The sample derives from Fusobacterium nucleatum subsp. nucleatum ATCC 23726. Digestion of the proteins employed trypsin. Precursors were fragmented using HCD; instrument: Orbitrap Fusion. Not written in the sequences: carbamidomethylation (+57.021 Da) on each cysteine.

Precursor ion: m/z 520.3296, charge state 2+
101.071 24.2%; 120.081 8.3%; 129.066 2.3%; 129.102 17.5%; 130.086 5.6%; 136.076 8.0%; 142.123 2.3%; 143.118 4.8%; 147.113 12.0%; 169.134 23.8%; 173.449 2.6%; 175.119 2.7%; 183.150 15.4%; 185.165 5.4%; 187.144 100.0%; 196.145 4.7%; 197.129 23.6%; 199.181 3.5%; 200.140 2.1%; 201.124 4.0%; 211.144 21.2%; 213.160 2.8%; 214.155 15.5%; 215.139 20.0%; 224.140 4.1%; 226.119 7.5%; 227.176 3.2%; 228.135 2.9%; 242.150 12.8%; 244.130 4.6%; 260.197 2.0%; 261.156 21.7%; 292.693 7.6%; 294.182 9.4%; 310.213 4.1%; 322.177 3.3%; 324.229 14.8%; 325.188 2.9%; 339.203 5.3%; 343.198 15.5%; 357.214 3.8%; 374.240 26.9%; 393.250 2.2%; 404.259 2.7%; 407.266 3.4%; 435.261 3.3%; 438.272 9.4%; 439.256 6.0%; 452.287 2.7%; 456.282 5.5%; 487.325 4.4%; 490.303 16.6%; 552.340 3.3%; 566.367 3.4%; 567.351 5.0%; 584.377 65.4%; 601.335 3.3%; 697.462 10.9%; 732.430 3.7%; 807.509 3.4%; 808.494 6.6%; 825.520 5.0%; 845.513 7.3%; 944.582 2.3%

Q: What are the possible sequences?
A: TLQIPILNK
Match probability: 99%
Alternative assignments: none found

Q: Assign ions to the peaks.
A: 101.071 (immonium Q), 129.102 (y1-H2O), 130.086 (y1-NH3), 147.113 (y1), 183.150 (internal-IP-CO), 187.144 (a2), 197.129 (b2-H2O), 199.181 (internal-IL-CO), 200.140 (internal-LN-CO), 211.144 (internal-IP), 214.155 (internal-LQ-CO), 215.139 (b2), 227.176 (internal-IL), 228.135 (internal-LN), 242.150 (internal-LQ), 244.130 (y2-NH3), 261.156 (y2), 292.693 (y5^2), 324.229 (internal-IPI), 325.188 (b3-H2O), 339.203 (internal-QIP), 343.198 (b3), 357.214 (y3-NH3), 374.240 (y3), 438.272 (b4-H2O), 439.256 (b4-NH3), 452.287 (internal-LQIP), 456.282 (b4), 487.325 (y4), 567.351 (y5-NH3), 584.377 (y5), 697.462 (y6), 808.494 (y7-NH3), 825.520 (y7)

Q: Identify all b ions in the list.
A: b2, b3 and b4.

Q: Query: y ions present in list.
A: y1, y2, y3, y4, y5, y6 and y7.

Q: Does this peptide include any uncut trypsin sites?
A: None present.

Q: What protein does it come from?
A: Cytidylyltransferase (spsF, D5RFG0), residues 273 to 281.